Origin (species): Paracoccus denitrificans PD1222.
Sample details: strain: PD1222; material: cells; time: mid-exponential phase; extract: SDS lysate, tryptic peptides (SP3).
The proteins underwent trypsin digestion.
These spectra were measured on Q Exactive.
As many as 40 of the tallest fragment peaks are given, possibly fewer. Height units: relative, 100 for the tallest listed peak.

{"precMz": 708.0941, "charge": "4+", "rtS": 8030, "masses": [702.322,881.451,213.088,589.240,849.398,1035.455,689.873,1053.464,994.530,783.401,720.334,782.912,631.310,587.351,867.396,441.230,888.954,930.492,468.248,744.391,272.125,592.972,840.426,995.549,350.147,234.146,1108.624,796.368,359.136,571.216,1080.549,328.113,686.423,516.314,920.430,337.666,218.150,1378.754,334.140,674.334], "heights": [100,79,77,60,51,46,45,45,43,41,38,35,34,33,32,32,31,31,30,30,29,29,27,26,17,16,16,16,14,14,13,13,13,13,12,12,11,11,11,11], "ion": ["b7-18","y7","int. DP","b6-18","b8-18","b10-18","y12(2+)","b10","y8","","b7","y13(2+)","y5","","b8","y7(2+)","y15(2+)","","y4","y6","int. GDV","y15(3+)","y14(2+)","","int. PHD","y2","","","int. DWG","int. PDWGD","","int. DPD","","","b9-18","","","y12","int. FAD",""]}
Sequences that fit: {"EGAPHDLFADPDWGDVLIHLYSFSK": "confident, 99%"}
Theoretical neutral mass: 2828.3446 Da
Mass error: +1.0 ppm
Share of listed intensity explained: 81%
Backbone bonds with an ion: 12 of 24
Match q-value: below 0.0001
Organism: Paracoccus denitrificans
Order taken from the database: E1-L7, A9-D10, G14-L17, S22-F23, S24-K25
Probably co-isolated: GNLNPVDGLAEIDEVAAQVAK, charge 3, m/z 708.37; its peaks: y2 = 218.150 | y5 = 516.314 | y6 = 587.351 | y7 = 686.423 | y9 = 930.492